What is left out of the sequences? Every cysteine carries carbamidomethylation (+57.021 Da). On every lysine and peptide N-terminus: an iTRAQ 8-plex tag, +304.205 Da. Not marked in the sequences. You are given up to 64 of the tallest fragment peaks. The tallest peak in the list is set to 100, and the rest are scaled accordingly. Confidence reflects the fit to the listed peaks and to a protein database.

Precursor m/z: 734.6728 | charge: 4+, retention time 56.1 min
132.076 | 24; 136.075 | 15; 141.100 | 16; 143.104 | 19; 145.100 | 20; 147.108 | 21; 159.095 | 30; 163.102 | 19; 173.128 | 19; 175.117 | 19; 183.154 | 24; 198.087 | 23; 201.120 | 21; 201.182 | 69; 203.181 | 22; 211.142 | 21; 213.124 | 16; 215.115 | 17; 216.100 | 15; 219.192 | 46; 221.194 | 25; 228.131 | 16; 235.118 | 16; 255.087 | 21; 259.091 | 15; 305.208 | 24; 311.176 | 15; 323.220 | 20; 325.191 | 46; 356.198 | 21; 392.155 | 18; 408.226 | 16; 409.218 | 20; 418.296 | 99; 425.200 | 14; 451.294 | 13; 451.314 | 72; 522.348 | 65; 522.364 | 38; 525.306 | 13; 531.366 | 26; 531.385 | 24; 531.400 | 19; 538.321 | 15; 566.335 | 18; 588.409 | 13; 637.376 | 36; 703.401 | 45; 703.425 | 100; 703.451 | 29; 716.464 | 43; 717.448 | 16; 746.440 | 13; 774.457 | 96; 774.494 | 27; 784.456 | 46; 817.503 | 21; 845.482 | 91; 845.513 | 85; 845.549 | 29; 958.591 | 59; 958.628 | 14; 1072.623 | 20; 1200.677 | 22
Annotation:
451.314 y(1)
522.348 y(2)
637.376 y(3)
784.456 y(4)
418.296 b(1)
531.385 b(2)
588.409 b(3)
703.425 b(4)
774.457 b(5)
845.513 b(6)
958.591 b(7)
1072.623 b(8)
1200.677 b(9)
817.503 a(6)
305.208 cleaved tag
Putative IDs:
1) LLGDAAINQLSLNPLNTVFDAK - 99%
Formula: C118[13C]14H219N33[15N]2O39
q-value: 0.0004
Neutral mass: 2934.662 Da
Order not shown by the fragments: L10-V18

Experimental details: In terms of species, the sample is from Arachis hypogaea. Sample conditions: run type: fraction series; material: shell; extract: high-pH reversed-phase peptide fraction; itraq channels: mixed treatment conditions. The peptides come from proteins digested with trypsin. Mass spectrometer: TripleTOF 5600.